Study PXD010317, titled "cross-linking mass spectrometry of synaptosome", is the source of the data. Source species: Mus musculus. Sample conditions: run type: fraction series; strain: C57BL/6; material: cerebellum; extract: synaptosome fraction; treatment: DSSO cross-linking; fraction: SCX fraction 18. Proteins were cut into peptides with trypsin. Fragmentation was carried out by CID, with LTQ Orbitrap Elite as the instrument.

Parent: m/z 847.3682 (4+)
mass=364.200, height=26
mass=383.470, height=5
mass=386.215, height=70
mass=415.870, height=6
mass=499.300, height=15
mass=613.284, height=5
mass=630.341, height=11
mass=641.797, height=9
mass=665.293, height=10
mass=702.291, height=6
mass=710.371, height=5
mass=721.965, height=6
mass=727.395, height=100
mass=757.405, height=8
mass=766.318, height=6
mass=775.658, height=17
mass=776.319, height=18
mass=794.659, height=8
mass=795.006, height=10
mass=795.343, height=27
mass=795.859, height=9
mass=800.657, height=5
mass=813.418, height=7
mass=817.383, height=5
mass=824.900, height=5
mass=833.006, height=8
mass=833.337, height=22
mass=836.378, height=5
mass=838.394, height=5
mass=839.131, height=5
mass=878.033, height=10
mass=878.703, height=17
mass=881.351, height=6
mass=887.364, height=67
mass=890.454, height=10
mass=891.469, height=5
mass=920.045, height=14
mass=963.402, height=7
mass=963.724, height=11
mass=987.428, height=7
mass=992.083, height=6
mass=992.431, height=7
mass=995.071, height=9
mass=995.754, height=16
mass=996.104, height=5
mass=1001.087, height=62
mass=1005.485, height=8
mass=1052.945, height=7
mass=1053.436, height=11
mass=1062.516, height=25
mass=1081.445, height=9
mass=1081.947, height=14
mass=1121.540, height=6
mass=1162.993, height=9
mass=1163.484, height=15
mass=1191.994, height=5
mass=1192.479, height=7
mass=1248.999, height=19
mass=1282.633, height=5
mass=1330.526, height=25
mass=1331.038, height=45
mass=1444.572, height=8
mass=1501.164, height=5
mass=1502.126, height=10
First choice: KYN[+0.9840]MRVEDYEPYPDDGMGYGDYPMLPNR, probability 80% or something else, probability 20%
Neutral mass: 3385.444 Da
Ions assigned:
m/z 364.20: y6(2+)
m/z 386.22: y3
m/z 499.30: y4
m/z 613.28: y10(2+)
m/z 630.34: y5
m/z 641.80: y11(2+)
m/z 665.29: b10(2+)
m/z 702.29: b17(3+)
m/z 710.37: y6-17
m/z 727.40: y6
m/z 775.66: b19(3+)
m/z 794.66: b20(3+)
m/z 795.34: b12(2+)
m/z 833.01: b21(3+)
m/z 833.34: b21(3+) 13C
m/z 887.36: b22(3+)
m/z 890.45: y7
m/z 963.40: b24(3+)
m/z 987.43: b16(2+)
m/z 1001.09: b25(3+)
m/z 1005.49: y8
m/z 1052.95: b17(2+)
m/z 1062.52: y9
m/z 1081.45: b18(2+)
m/z 1081.95: b18(2+) 13C
m/z 1162.99: b19(2+)
m/z 1249.00: b21(2+)
m/z 1330.53: b22(2+)
m/z 1331.04: b22(2+) 13C
m/z 1444.57: b24(2+)